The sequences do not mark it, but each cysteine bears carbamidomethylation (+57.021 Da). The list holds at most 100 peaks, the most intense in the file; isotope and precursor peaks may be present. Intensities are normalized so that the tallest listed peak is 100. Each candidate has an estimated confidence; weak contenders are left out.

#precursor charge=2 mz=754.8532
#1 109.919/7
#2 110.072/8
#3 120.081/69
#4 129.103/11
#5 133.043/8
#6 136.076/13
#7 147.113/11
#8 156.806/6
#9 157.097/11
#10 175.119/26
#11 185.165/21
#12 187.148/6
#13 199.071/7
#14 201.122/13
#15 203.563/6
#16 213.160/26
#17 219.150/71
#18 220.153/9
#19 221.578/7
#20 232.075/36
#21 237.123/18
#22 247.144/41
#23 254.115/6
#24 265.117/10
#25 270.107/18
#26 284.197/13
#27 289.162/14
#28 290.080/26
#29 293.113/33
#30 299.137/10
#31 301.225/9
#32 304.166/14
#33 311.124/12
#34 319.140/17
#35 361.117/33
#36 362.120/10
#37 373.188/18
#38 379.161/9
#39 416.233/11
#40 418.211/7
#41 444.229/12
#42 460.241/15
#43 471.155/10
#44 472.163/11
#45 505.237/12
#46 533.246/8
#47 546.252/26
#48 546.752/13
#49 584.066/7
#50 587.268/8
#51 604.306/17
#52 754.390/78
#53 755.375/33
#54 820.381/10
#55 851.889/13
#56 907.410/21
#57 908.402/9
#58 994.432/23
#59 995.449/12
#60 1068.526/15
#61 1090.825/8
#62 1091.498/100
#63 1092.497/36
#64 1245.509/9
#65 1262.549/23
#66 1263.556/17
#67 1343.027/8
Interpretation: VFGNPSSSEVSENR (prob. 99%)
Modified residues: none | Formula: C62H97N19O25 | Matched intensity: 45% | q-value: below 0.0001 | Observed mass: 1507.692 Da | Residues the ladder does not order: V1-F2, P5-S6, S8-E9
Assignments: 120.081 is imm. F | 175.119 is y(1)+ | 219.150 is a(2)+ | 220.153 is a(2)+ isotope | 247.144 is b(2)+ | 289.162 is y(2)+ | 299.137 is internal NPS | 304.166 is b(3)+ | 319.140 is internal FGN | 418.211 is b(4)+ | 505.237 is y(4)+ | 546.252 is y(10)++ | 546.752 is y(10)++ isotope | 587.268 is internal PSSSEV | 604.306 is y(5)+ | 820.381 is y(7)+ | 907.410 is y(8)+ | 1091.498 is b(11)+ | 1092.497 is b(11)+ isotope | 1262.549 is y(12)+ | 1263.556 is y(12)+ isotope

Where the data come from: Proteolysis: trypsin. The technique used to fragment the peptides was HCD.